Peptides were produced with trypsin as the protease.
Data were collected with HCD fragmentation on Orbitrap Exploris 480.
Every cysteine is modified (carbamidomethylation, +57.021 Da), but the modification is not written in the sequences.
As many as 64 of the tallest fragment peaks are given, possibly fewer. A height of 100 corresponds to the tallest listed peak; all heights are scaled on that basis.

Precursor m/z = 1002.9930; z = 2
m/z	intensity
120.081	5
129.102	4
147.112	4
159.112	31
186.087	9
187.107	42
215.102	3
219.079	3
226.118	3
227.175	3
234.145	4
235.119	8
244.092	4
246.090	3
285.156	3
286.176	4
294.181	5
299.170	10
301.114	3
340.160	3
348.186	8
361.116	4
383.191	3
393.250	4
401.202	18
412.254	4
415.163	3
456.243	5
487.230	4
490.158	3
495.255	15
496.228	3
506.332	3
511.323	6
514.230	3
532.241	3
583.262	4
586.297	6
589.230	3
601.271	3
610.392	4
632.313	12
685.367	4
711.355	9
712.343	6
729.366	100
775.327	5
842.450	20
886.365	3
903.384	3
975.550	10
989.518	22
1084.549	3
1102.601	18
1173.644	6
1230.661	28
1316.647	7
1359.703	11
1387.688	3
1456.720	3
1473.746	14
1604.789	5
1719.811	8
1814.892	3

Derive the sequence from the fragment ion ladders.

The neutral mass is 2003.971 Da for the 2+ precursor at m/z 1002.9930.

y ladder from the C-terminus, baseline water + proton = 19.018:
y1 147.112: +128.094 = K
y2 234.145: +87.033 = S
y3 348.186: +114.041 = N
y4 495.255: +147.069 = F
y5 632.313: +137.058 = H
y6 729.366: +97.053 = P
y7 842.450: +113.084 = L/I
y8 989.518: +147.068 = F
y9 1102.601: +113.083 = L/I
y10 1173.644: +71.043 = A
y11 1230.661: +57.017 = G
y12 1359.703: +129.042 = E
y13 1473.746: +114.043 = N
y14 1604.789: +131.043 = M
y15 1719.811: +115.022 = D
Spacing between the final y ion and MH+: 285.17 = possibly V + W

b ions, from the N-terminus, starting at a proton (1.007):
b2 187.107: +186.100 = possibly S + V
b3 286.176: +99.069 = V
b4 401.202: +115.026 = D
b5 532.241: +131.039 = M
b7 775.327: +243.086 = possibly D + Q, or E + N, or G + W
b 903.384: +128.057 = possibly Q, or A + G

Together the steps give [gap 186.100]VDMNEGALFLPHFNSK, with each open stretch written as its mass. I and L are not distinguished.

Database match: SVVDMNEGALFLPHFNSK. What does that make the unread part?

SV weighs 186.100, for the gap of 186.100.
Calculated mass 2003.977 Da; observed 2003.971 Da.

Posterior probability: 99%
Annotation: 729.366 y6, 187.107 b2, 159.112 a2, 1230.661 y11, 989.518 y8, 842.450 y7, 401.202 b4, 1102.601 y9, 495.255 y4, 1473.746 y13, 632.313 y5, 1359.703 y12, 711.355 y6-H2O, 1719.811 y15, 348.186 y3, 235.119 int(PH), 1173.644 y10, 712.343 y6-NH3, 775.327 b7, 1604.789 y14, 120.081 imm. F, 286.176 b3, 244.092 int(NE), 147.112 y1, 361.116 int(DMN), 234.145 y2, 583.262 int(PHFNS), 129.102 y1-H2O, 383.191 b4-H2O, 532.241 b5, 886.365 b9-NH3, 301.114 int(NEG), 903.384 b9, 246.090 int(MN), 490.158 int(DMNE), 215.102 int(VD), 496.228 int(PHFN), 1456.720 y13-NH3, 514.230 b5-H2O